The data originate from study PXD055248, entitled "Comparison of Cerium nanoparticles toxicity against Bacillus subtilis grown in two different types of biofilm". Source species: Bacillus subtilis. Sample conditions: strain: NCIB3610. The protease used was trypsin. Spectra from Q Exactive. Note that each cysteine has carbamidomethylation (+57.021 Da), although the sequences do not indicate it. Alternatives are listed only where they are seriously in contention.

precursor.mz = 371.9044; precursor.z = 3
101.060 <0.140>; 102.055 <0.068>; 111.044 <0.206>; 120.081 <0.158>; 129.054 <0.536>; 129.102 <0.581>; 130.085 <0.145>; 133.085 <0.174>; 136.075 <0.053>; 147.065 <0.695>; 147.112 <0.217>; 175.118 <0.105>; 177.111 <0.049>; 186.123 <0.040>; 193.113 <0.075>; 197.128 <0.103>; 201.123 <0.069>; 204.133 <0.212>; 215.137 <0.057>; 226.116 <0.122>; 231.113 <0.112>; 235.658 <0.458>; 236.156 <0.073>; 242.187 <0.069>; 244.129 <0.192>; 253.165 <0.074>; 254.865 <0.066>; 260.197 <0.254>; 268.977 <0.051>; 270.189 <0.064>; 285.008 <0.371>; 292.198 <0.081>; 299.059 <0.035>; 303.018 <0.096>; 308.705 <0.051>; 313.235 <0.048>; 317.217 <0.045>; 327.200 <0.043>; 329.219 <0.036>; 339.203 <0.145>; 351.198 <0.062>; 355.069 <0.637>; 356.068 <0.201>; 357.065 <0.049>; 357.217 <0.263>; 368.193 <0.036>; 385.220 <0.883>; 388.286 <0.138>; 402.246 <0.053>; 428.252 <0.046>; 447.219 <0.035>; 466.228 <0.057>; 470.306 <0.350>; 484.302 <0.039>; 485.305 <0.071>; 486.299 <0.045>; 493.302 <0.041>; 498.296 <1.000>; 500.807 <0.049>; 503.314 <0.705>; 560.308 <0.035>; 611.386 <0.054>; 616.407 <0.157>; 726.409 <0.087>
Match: IRDIIDKLK
Estimated confidence: very strong, 99%
Formula: C50H92N14O14
Monoisotopic mass: 1112.6917 Da
Mass error: -0.3 ppm
Backbone bonds with an ion: 8 of 8
Protein: Small ribosomal subunit protein uS13 (rpsM, P20282)
Precursor neutral mass: 1112.691 Da
Peak assignments: 147.112 (y1); 260.197 (y2); 388.286 (y3); 503.314 (y4); 616.407 (y5); 308.705 (y5++); 500.807 (y8++); 270.189 (b2); 385.220 (b3); 193.113 (b3++); 498.296 (b4); 611.386 (b5); 726.409 (b6); 484.302 (b8++); 129.102 (y1-H2O); 130.085 (y1-NH3); 242.187 (y2-H2O); 485.305 (y4-H2O); 486.299 (y4-NH3); 253.165 (b2-NH3); 368.193 (b3-NH3); 357.217 (a3); 470.306 (a4)